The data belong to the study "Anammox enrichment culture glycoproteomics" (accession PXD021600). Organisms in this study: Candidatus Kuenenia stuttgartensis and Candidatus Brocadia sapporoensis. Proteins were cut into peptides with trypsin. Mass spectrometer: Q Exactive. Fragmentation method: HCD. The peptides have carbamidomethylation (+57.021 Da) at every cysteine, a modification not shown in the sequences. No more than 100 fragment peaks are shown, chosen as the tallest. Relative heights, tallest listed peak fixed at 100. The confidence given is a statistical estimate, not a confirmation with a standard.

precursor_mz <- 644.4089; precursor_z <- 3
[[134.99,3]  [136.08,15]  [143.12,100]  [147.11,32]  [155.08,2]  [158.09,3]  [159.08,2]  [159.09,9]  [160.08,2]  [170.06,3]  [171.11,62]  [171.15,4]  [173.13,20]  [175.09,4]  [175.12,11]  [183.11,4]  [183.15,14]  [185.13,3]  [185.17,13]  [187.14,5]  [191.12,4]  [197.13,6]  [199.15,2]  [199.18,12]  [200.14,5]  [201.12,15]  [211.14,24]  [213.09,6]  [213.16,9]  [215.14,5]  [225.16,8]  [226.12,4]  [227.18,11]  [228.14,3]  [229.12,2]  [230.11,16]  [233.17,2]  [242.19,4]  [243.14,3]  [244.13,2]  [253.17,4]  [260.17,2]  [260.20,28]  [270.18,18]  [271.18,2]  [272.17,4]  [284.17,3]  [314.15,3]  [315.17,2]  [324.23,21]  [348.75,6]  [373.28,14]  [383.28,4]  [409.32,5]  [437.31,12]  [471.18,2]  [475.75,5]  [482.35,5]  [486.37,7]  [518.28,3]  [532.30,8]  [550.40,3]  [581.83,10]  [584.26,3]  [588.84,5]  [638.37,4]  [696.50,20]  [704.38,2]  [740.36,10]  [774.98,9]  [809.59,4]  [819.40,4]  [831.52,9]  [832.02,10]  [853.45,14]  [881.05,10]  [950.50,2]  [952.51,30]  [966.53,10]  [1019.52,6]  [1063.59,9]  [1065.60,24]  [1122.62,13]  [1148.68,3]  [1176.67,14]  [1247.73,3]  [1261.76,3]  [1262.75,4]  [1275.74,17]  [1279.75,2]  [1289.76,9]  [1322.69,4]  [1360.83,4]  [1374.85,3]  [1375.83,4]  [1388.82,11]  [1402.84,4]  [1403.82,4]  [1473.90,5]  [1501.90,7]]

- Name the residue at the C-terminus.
  Lysine [K].

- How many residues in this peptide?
  It has 17 residues.

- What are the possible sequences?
  AVVLLRPEEDIPLIIIK (confidence 0.99)

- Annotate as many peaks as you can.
  143.12,a2
147.11,y1
171.11,b2
187.14,y3 2+
242.19,a3
260.20,y2
270.18,b3
324.23,int(IPL)
348.75,y6 2+
373.28,y3
383.28,int(LLR)
437.31,int(IPLI)
471.18,int(PEED)
482.35,int(VLLR)
486.37,y4
550.40,int(PLIII)
584.26,int(PEEDI)
696.50,y6
774.98,y13 2+
809.59,y7
831.52,y14 2+
832.02,y14 2+ isotope
881.05,y15 2+
1122.62,b10
1279.75,y11

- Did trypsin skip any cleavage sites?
  No.

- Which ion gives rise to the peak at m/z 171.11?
  At m/z 171.11: b2, corresponding to the first 2 residues (AV), charge 1+.

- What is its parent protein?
  CBS domain-containing protein (kuste3937, Q1Q3V8, Kuenenia stuttgartiensis), residues 278 to 294; the same sequence is also encoded elsewhere (other genes: 1).

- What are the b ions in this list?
  b2, b3 and b10.